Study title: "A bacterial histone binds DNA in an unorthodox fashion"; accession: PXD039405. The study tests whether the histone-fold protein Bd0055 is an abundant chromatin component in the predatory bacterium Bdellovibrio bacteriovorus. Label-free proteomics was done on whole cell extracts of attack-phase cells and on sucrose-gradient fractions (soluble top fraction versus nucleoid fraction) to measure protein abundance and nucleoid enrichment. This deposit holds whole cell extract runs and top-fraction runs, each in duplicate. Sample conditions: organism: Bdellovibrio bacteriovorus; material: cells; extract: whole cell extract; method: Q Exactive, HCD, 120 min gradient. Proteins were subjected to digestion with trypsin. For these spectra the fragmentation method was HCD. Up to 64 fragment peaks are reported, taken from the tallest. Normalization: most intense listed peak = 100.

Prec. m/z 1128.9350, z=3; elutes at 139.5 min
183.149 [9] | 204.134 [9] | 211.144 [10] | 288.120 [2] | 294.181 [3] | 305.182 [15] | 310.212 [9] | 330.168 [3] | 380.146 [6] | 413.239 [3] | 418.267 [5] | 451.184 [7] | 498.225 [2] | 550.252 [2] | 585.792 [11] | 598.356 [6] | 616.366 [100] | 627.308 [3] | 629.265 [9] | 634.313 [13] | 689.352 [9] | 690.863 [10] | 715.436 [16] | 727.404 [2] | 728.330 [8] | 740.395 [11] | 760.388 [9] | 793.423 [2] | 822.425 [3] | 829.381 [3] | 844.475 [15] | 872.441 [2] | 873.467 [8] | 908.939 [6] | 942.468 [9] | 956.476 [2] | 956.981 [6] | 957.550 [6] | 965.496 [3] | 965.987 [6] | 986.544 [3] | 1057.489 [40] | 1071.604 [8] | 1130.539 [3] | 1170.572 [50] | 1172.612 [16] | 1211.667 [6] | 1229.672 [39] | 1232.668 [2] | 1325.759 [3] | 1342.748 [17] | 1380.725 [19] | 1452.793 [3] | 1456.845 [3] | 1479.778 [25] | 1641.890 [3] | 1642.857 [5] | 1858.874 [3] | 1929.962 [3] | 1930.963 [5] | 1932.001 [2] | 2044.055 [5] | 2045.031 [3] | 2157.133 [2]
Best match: RNENDVTLDLPIVYTDAILGTNIEVPTLTGK
Certainty: very strong, 99%
Chemical formula: C149H246N38O51 | Mass error: +0.2 ppm | Matched intensity: 85% | Bonds covered: 22 of 30 | Source protein: Chaperone protein DnaJ (dnaJ, A0A1Z3N3T7) | Position in protein: 224-254 | Order taken from the database: R1-D5, D16-A17, G20-T21, P26-T27, G30-K31
Explained peaks: y6 616.366 | b10 1170.572 | b9 1057.489 | y12 1229.672 | b13 1479.778 | b12 1380.725 | y13 1342.748 | y7 715.436 | y8 844.475 | y3 305.182 | b11(2+) 634.313 | b13(2+) 740.395 | b10(2+) 585.792 | LP internal 211.144 | b12(2+) 690.863 | y2 204.134 | PIVYTD internal 689.352 | b8 942.468 | LP-CO internal 183.149 | b5 629.265 | PIV internal 310.212 | y10 1071.604 | b6 728.330 | YTDA internal 451.184 | y9 957.550 | y12-H2O 1211.667 | b17-NH3(2+) 956.981 | YTD internal 380.146 | y6-H2O 598.356 | b17 13C 1930.963 | y4 418.267 | b14 1642.857 | DAIL internal 413.239 | b7 829.381 | TLD internal 330.168 | b17 1929.962 | y16 1641.890 | b15(2+) 872.441 | TDA internal 288.120 | b17-H2O(2+) 956.476